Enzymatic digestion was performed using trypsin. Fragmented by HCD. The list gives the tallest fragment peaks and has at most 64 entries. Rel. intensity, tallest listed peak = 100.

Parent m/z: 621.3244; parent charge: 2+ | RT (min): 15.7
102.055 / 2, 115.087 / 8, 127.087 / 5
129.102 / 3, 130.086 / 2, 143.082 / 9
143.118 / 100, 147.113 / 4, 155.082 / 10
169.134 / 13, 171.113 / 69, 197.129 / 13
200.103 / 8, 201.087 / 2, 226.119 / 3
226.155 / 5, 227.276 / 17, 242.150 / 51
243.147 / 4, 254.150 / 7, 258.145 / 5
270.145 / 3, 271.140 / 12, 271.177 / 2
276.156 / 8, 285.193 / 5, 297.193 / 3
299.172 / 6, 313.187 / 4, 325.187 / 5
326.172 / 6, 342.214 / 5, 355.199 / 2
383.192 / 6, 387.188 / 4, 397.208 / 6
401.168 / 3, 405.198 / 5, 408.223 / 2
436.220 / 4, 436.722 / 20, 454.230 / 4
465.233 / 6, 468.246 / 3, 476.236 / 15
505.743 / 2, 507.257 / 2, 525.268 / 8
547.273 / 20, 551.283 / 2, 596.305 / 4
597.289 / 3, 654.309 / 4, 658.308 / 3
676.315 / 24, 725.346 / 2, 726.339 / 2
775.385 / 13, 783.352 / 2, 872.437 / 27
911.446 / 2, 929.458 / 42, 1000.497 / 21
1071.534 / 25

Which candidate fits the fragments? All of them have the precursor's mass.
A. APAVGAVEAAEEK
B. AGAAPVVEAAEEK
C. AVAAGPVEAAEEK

Chosen: C (AVAAGPVEAAEEK).

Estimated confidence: 99%
Peaks accounted for: 147.113: y1; 276.156: y2; 405.198: y3; 476.236: y4; 547.273: y5; 676.315: y6; 775.385: y7; 872.437: y8; 436.722: y8^2; 929.458: y9; 465.233: y9^2; 1000.497: y10; 1071.534: y11; 171.113: b2; 242.150: b3; 313.187: b4; 129.102: y1-18; 130.086: y1-17; 258.145: y2-18; 387.188: y3-18; 658.308: y6-18; 911.446: y9-18; 143.118: a2; 285.193: a4; 115.087: int(AA-28); 127.087: int(GP-28); 143.082: int(AA); 155.082: int(GP); 169.134: int(PV-28); 197.129: int(PV); 200.103: int(AAG); 201.087: int(EA); 226.119: int(AGP); 254.150: int(GPV); 299.172: int(VAAG); 325.187: int(AGPV); 326.172: int(PVE); 383.192: int(GPVE); 397.208: int(PVEA); 401.168: int(EAAE); 468.246: int(PVEAA); 597.289: int(PVEAAE); 102.055: immonium E